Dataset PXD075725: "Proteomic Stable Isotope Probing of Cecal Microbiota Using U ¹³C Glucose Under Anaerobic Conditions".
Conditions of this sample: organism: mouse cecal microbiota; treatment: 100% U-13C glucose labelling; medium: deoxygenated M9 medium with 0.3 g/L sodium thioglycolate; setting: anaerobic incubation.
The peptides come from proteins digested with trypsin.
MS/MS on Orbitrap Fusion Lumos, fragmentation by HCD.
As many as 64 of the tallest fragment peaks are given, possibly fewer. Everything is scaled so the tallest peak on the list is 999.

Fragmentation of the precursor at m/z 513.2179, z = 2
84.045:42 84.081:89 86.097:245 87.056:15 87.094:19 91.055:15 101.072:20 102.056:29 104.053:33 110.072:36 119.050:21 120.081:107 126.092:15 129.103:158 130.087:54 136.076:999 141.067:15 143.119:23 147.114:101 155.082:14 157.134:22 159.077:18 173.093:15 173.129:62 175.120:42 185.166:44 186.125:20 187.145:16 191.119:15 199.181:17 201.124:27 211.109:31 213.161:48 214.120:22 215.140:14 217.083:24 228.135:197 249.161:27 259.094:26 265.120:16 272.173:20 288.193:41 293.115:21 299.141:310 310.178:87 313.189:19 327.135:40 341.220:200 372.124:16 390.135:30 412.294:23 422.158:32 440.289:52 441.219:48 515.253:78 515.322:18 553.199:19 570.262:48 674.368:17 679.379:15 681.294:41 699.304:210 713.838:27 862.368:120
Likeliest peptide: YYEEMYK
Est. probability: 99%
Mods: none
Theoretical neutral mass: 1024.4212 Da
Observed mass: 1024.421 Da
Fragment matches:
84.045 42 imm E-H2O
84.081 89 imm K-NH3
86.097 245 ?
87.056 15 ?
87.094 19 ?
91.055 15 ?
101.072 20 ?
102.056 29 imm E
104.053 33 imm M
110.072 36 ?
119.050 21 ?
120.081 107 ?
126.092 15 ?
129.103 158 y1-H2O
130.087 54 y1-NH3
136.076 999 imm Y
141.067 15 ?
143.119 23 ?
147.114 101 y1
155.082 14 ?
157.134 22 ?
159.077 18 ?
173.093 15 ?
173.129 62 ?
175.120 42 ?
185.166 44 ?
186.125 20 ?
187.145 16 ?
191.119 15 ?
199.181 17 ?
201.124 27 ?
211.109 31 ?
213.161 48 ?
214.120 22 ?
215.140 14 ?
217.083 24 ?
228.135 197 ?
249.161 27 ?
259.094 26 internal EE
265.120 16 internal YE-CO
272.173 20 ?
288.193 41 ?
293.115 21 internal YE
299.141 310 a2
310.178 87 y2
313.189 19 ?
327.135 40 b2
341.220 200 ?
372.124 16 internal EEM-H2O
390.135 30 internal EEM
412.294 23 ?
422.158 32 internal YEE
440.289 52 ?
441.219 48 y3
515.253 78 ?
515.322 18 ?
553.199 19 internal YEEM
570.262 48 y4
674.368 17 ?
679.379 15 ?
681.294 41 y5-H2O
699.304 210 y5
713.838 27 ?
862.368 120 y6